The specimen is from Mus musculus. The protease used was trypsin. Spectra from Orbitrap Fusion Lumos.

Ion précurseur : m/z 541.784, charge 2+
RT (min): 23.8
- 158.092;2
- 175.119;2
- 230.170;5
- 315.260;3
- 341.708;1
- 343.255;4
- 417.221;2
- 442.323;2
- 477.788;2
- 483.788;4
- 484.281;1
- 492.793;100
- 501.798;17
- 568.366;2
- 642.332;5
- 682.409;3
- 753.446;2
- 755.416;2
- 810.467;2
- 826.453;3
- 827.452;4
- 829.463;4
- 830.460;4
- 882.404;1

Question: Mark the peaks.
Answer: [(492.793, "p-H3PO4++"), (230.170, "cleaved tag"), (642.332, "y7-H3PO4+"), (343.255, "b1+"), (682.409, "b5-H3PO4+"), (315.260, "a1+"), (175.119, "y1+"), (753.446, "b6-H3PO4+"), (442.323, "b2+"), (810.467, "b7-H3PO4+"), (417.221, "y4+"), (568.366, "b4-H3PO4+"), (158.092, "y1-NH3+")]

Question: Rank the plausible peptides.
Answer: (tmt)-IVGS(ph)NAGR, probability 0.99